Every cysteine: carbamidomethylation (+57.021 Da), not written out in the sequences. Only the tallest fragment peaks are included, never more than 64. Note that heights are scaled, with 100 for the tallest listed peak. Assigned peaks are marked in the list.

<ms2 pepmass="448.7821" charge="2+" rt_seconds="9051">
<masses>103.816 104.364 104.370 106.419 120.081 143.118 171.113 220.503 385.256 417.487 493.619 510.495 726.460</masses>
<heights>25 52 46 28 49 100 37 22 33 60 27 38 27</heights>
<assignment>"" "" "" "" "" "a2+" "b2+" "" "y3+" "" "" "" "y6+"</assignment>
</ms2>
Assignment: GIELVPLR 0.85
Modifications: none
Theoretical neutral mass: 895.5491 Da
Precursor error: +0.6 ppm
Bonds covered: 2 of 7
Source protein: UDP-N-acetylglucosamine--N-acetylmuramyl-(pentapeptide) pyrophosphoryl-undecaprenol N-acetylglucosamine transferase (murG, Q7WFS2)
Residues: 52-59
Organism: Bordetella bronchiseptica
Order not shown by the fragments: G1-I2, E3-V5, P6-R8

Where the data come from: Organism(s): Bordetella bronchiseptica. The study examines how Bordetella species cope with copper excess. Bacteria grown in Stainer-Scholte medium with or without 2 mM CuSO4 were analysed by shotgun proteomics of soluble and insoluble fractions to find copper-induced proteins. Protease for the digest: trypsin. Mass spectrometer used: Q Exactive.